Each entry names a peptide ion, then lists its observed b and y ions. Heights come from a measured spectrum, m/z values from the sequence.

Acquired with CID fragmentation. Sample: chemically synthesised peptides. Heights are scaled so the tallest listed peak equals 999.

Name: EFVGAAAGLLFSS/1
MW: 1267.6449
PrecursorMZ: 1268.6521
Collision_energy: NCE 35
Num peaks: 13
575.282 20 b6
623.340 20 y6
646.320 70 b7
694.377 90 y7
703.341 50 b8
765.414 50 y8
816.425 440 b9
836.451 20 y9
893.473 70 y10
929.509 739 b10
992.541 40 y11
1076.578 999 b11
1163.609 819 b12

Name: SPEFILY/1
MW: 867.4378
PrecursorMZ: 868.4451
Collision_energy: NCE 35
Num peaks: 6
314.135 40 b3
408.249 10 y3
461.203 160 b4
555.318 190 y4
574.287 629 b5
687.371 999 b6

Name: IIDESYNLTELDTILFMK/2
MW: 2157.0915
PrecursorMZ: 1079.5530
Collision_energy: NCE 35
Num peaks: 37
342.202 30 b3
425.222 130 y3
471.245 30 b4
538.306 250 y4
555.299 20 y9²⁺
558.277 30 b5
605.823 30 y10²⁺
651.390 100 y5
662.365 70 y11²⁺
719.387 40 y12²⁺
721.340 60 b6
752.438 180 y6
800.918 60 y13²⁺
835.383 340 b7
844.434 50 y14²⁺
867.464 350 y7
908.956 90 y15²⁺
948.467 340 b8
966.469 130 y16²⁺
980.549 460 y8
1023.011 110 y17²⁺
1049.515 210 b9
1109.591 410 y9
1178.558 130 b10
1210.639 999 y10
1291.642 130 b11
1323.723 290 y11
1406.669 100 b12
1437.766 360 y12
1507.716 70 b13
1600.829 200 y13
1620.800 130 b14
1687.861 210 y14
1733.884 90 b15
1816.904 40 y15
1880.953 70 b16
1931.931 50 y16

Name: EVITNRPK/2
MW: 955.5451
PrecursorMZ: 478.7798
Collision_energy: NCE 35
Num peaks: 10
229.118 400 b2
244.166 200 y2
308.182 200 y5²⁺
364.724 999 y6²⁺
400.267 133 y3
414.259 333 y7²⁺
514.310 333 y4
615.357 999 y5
713.394 133 b6
728.441 733 y6

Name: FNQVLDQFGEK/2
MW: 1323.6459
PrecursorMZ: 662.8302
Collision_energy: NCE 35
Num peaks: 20
262.119 130 b2
276.155 20 y2
333.177 120 y3
390.177 230 b3
418.711 20 y7²⁺
480.245 150 y4
489.246 290 b4
532.275 160 y9²⁺
602.330 190 b5
608.304 180 y5
717.357 90 b6
723.331 599 y6
836.415 999 y7
845.415 60 b7
935.483 470 y8
992.484 80 b8
1049.505 30 b9
1063.542 240 y9
1177.585 20 y10
1178.548 70 b10

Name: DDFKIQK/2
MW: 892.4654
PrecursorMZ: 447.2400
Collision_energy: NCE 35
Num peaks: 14
147.113 80 y1
231.061 90 b2
258.679 50 y4²⁺
275.171 30 y2
332.213 999 y5²⁺
374.187 10 b6²⁺
378.130 20 b3
388.255 190 y3
389.727 430 y6²⁺
506.225 30 b4
516.350 150 y4
619.309 60 b5
663.419 230 y5
747.367 110 b6

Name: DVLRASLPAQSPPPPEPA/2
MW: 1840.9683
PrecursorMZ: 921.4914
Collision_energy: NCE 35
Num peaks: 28
484.288 30 b4
510.256 60 y5
555.325 30 b5
607.309 120 y6
618.341 20 b12²⁺
642.357 60 b6
666.867 20 b13²⁺
704.361 450 y7
715.394 40 b14²⁺
755.441 999 b7
757.902 70 y15²⁺
763.920 40 b15²⁺
791.393 160 y8
814.444 150 y16²⁺
828.441 200 b16²⁺
852.494 40 b8
863.978 200 y17²⁺
876.968 250 b17²⁺
990.489 20 y10
1051.589 190 b10
1087.542 809 y11
1138.621 490 b11
1200.626 60 y12
1235.674 50 b12
1287.658 20 y13
1332.727 10 b13
1358.695 20 y14
1655.875 50 b16

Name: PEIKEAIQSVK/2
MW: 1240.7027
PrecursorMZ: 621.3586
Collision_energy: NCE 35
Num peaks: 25
227.103 549 b2
246.181 30 y2
333.213 130 y3
334.684 30 b6²⁺
340.187 310 b3
451.769 100 y8²⁺
455.256 20 b8²⁺
461.272 150 y4
468.282 120 b4
498.772 80 b9²⁺
508.311 909 y9²⁺
548.306 40 b10²⁺
572.832 120 y10²⁺
574.356 200 y5
597.324 120 b5
645.393 400 y6
668.361 110 b6
774.436 999 y7
781.445 180 b7
902.531 649 y8
909.504 120 b8
996.536 60 b9
1015.615 679 y9
1095.604 150 b10
1144.657 40 y10

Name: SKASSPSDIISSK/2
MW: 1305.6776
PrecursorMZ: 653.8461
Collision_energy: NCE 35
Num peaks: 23
216.134 180 b2
234.145 30 y2
287.171 110 b3
321.177 150 y3
374.203 100 b4
375.206 20 y7²⁺
434.261 90 y4
461.235 170 b5
547.345 210 y5
558.288 10 b6
610.330 70 y12²⁺
645.320 400 b7
662.372 20 y6
749.404 30 y7
760.347 150 b8
846.457 859 y8
873.431 70 b9
933.489 370 y9
986.515 150 b10
1020.521 619 y10
1073.547 110 b11
1091.558 999 y11
1160.579 40 b12